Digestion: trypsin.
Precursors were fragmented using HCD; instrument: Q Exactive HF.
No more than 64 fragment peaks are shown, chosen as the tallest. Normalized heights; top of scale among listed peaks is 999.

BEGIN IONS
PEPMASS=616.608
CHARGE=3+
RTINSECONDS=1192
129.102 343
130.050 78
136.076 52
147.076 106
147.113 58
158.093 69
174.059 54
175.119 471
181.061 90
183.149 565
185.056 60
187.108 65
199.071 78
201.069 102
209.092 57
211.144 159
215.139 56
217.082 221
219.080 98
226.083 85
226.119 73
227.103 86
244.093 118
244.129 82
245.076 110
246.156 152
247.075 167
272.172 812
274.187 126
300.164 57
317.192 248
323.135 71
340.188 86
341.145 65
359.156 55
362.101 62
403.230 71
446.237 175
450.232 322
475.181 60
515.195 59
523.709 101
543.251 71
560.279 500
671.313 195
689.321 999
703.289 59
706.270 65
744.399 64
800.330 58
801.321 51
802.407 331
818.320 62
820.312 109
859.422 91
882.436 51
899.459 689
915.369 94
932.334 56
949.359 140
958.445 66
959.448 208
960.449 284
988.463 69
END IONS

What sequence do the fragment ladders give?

The precursor, m/z 616.608 with charge state 3+, has neutral mass 1846.802 Da.

The y ladder begins at 19.018 (water plus a proton) and is read from the C-terminus:
y1 175.119: +156.101 = R
y2 246.156: +71.037 = A
y3 317.192: +71.036 = A
y4 446.237: +129.045 = E
y5 560.279: +114.042 = N
y6 689.321: +129.042 = E
y7 802.407: +113.086 = L/I
y8 899.459: +97.052 = P
Subtracting the last y ion from MH+: 948.35 = a gap that this step does not resolve

From a start of one proton (1.007), the b ions read from the N-terminal end:
b2 247.075: +246.068 = a gap (could be D + M, in either order)
b3 362.101: +115.026 = D
b? 706.270: +344.169 = a gap that this step does not resolve
b? 820.312: +114.042 = N
b? 949.359: +129.047 = E

These singly charged ions give only part of the sequence: [246.068]D[344.169]NEPLENEAAR. L stands for leucine or isoleucine, which have the same mass.

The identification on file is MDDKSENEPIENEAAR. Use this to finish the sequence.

246.068: MD, 246.067 by calculation
344.169: KSE, 344.170 by calculation
The peptide's calculated mass is 1846.800 Da.

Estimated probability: 99%
Matched peaks:
158.093	y1-NH3
175.119	y1
183.149	int PI-CO
199.071	int SE-H2O
209.092	int EP-H2O
211.144	int PI
217.082	int SE
219.080	a2
226.083	int EN-H2O
227.103	int EP
244.093	int EN
244.129	int DK
246.156	y2
247.075	b2
300.164	y3-NH3
317.192	y3
323.135	int NEP-H2O
340.188	int EPI
341.145	int NEP
359.156	int DDK
362.101	b3
446.237	y4
450.232	y8^2
475.181	b8^2
515.195	b9-NH3^2
523.709	b9^2
543.251	y5-NH3
560.279	y5
671.313	y6-H2O
689.321	y6
706.270	b6
802.407	y7
820.312	b7
882.436	y8-NH3
899.459	y8
932.334	b8-NH3
949.359	b8